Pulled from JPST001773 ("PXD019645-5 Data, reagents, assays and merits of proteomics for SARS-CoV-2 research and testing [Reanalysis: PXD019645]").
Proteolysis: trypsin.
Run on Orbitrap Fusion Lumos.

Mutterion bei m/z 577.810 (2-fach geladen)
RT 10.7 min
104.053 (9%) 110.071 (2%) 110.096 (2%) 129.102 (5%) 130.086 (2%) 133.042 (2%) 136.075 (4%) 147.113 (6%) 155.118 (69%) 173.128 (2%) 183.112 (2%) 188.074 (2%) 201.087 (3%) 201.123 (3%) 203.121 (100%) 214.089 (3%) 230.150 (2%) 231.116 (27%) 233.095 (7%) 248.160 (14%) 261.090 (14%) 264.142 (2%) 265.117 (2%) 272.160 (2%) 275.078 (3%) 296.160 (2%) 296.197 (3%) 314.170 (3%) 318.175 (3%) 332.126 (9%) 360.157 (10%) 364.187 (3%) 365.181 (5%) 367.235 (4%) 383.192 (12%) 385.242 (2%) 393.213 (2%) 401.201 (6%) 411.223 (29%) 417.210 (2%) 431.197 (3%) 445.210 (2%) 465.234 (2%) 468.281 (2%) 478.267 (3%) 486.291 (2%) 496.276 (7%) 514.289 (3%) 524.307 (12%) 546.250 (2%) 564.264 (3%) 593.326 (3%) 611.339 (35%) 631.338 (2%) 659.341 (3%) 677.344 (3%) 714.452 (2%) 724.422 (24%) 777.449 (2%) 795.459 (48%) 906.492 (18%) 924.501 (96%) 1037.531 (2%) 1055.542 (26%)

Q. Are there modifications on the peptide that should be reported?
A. No modifications to list.

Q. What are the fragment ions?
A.
mz,ion
203.121,a2
924.501,y8
795.459,y7
611.339,y5
411.223,y3
231.116,b2
1055.542,y9
724.422,y6
906.492,y8-H2O
248.160,y2
261.090,internal ME
524.307,y4
360.157,b3
332.126,internal MEA
104.053,imm(M)
233.095,internal ME-CO
147.113,y1
401.201,internal EALS
129.102,y1-H2O
136.075,imm(Y)
431.197,b4
201.087,internal EA
593.326,y5-H2O
314.170,internal EAL
201.123,internal LS
364.187,internal SLY
777.449,y7-H2O
393.213,y3-H2O
1037.531,y9-H2O
230.150,y2-H2O
265.117,internal YT
296.160,internal EAL-H2O
183.112,internal LS-H2O
272.160,internal ALS
130.086,y1-NH3
445.210,internal MEAL
385.242,internal ALSL
465.234,internal SLYT
173.128,internal LS-CO

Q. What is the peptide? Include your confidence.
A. VMEALSLYTK
How sure: 99%
Could also be: n/a

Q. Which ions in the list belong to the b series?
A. b2, b3 and b4.